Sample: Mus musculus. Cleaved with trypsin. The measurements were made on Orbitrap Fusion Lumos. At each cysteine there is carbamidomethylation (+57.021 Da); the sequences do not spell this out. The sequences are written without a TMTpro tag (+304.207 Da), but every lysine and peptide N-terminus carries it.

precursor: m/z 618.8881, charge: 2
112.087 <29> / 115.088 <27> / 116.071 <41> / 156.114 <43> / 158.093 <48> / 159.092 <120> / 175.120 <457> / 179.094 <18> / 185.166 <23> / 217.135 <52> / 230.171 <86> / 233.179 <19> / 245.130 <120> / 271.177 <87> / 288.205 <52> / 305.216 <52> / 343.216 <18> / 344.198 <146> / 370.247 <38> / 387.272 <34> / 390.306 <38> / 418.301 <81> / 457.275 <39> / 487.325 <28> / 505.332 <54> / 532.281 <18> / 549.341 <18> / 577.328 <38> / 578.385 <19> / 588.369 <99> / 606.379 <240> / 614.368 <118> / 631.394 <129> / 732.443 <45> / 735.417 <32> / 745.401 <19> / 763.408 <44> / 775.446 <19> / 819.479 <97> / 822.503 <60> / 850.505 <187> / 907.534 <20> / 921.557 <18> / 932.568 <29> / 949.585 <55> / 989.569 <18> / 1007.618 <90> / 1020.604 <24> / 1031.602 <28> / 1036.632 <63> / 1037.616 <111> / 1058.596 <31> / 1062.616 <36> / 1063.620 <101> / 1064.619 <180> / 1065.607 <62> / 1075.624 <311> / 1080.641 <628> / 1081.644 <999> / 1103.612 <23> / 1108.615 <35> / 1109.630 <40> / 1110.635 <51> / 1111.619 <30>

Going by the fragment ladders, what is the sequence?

Precursor (2+) at m/z 618.8881: neutral mass 1235.762 Da.

y ions, from the C-terminus, starting at water plus a proton (19.018):
y1 175.120: +156.102 = R
y2 288.205: +113.085 = L/I
y3 387.272: +99.067 = V
y5 631.394: +244.122 = a gap that may be F + P, or L/I + M (this step gives no order)
y6 732.443: +101.049 = T
y7 819.479: +87.036 = S
Intact peptide (MH+) less the final y ion: 417.29 = L/I with the terminal +304.21

b-ion ladder, read starting at the N-terminus, from a single proton (1.007):
b1 418.301: +417.294 = L/I with the terminal +304.21
b2 505.332: +87.031 = S
b3 606.379: +101.047 = T
b5 850.505: +244.126 = a gap that may be F + P, or L/I + M (this step gives no order)
b6 949.585: +99.080 = V
Final b -> MH+ less water: 269.17 = a gap that may be L/I + R (this step gives no order)

What the steps support is LST{244.126}VLR; they leave the rest open. L = Leu or Ile.

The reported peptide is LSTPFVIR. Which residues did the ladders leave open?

The gap of 244.126 is PF, calculated 244.121.
The peptide's calculated mass is 1235.756 Da.

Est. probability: 99%
Assignments: y1 at 175.120 | y2 at 288.205 | y3 at 387.272 | y5 at 631.394 | y6 at 732.443 | y7 at 819.479 | b1 at 418.301 | b2 at 505.332 | b3 at 606.379 | b5 at 850.505 | b6 at 949.585 | y1-17 at 158.093 | y2-17 at 271.177 | y3-17 at 370.247 | y5-17 at 614.368 | b2-18 at 487.325 | b3-18 at 588.369 | a1 at 390.306 | a3 at 578.385 | a5 at 822.503 | int. PFV at 344.198 | imm(R-17) at 112.087 | tag ion at 305.216